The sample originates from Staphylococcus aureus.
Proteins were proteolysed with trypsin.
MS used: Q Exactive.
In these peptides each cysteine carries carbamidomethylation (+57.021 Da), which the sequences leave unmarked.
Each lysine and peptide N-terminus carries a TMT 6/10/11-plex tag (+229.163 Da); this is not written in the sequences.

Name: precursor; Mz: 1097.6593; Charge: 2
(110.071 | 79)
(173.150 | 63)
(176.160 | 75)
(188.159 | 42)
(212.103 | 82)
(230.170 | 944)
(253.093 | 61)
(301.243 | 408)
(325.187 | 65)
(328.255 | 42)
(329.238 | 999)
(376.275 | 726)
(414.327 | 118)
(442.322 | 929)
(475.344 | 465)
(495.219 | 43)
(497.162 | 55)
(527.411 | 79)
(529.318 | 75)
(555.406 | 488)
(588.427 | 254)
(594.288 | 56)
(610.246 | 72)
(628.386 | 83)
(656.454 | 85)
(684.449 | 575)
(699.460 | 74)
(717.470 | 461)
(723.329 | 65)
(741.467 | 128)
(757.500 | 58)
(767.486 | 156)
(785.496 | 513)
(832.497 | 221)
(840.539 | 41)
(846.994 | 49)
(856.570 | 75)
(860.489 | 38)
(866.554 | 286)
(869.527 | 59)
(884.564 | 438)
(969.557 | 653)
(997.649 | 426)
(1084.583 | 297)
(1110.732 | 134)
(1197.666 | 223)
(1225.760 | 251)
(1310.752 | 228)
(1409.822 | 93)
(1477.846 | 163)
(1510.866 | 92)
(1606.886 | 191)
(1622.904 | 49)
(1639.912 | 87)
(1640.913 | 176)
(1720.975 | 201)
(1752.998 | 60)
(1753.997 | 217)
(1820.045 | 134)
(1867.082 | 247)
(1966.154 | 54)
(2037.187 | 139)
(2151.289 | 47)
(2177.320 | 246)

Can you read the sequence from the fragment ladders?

A neutral mass of 2193.304 Da follows from the precursor at m/z 1097.6593 with charge 2+.

The y series goes from the C-terminus, and its starting value is water plus a proton (19.018):
y1 376.275: +357.257 = K(+229.16)
y2 475.344: +99.069 = V
y3 588.427: +113.083 = L/I
y4 717.470: +129.043 = E
y5 832.497: +115.027 = D
y6 969.557: +137.060 = H
y7 1084.583: +115.026 = D
y8 1197.666: +113.083 = L/I
y9 1310.752: +113.086 = L/I
y10 1409.822: +99.070 = V
y11 1510.866: +101.044 = T
y12 1639.912: +129.046 = E
y13 1752.998: +113.086 = L/I
Last y ion to whole peptide (MH+): 441.31 = a gap that could be L/I + V, after taking off the terminal +229.16

b-ion series, N-terminus onward, starting at 1.007 (a proton):
b1 329.238: +328.231 = V with the terminal +229.16
b2 442.322: +113.084 = L/I
b3 555.406: +113.084 = L/I
b4 684.449: +129.043 = E
b5 785.496: +101.047 = T
b6 884.564: +99.068 = V
b7 997.649: +113.085 = L/I
b8 1110.732: +113.083 = L/I
b9 1225.760: +115.028 = D
b11 1477.846: +252.086 = a gap that could be D + H
b12 1606.886: +129.040 = E
Step from the final b ion to the whole peptide (MH+ - H2O): 569.41 = unidentified residues

The spectrum matches VIIETVLLDHDEIVK, whose calculated mass is 2193.303 Da. These steps cannot tell L from I.

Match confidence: 0.99
Matched peaks: b1 at 329.238 | intact tag at 230.170 | b2 at 442.322 | y1 at 376.275 | y6 at 969.557 | b4 at 684.449 | b5 at 785.496 | b3 at 555.406 | y2 at 475.344 | y4 at 717.470 | b6 at 884.564 | b7 at 997.649 | a1 at 301.243 | y7 at 1084.583 | b6-18 at 866.554 | y3 at 588.427 | b9 at 1225.760 | y9 at 1310.752 | y8 at 1197.666 | y5 at 832.497 | b12 at 1606.886 | b11 at 1477.846 | b5-18 at 767.486 | b8 at 1110.732 | a2 at 414.327 | y10 at 1409.822 | y11 at 1510.866 | y12 at 1639.912 | a4 at 656.454 | a3 at 527.411 | imm. H at 110.071 | a6 at 856.570 | y4-18 at 699.460 | DH internal at 253.093 | y13 at 1752.998 | a5 at 757.500 | DHDE internal at 497.162 | HDEI internal at 495.219 | b13^2 at 860.489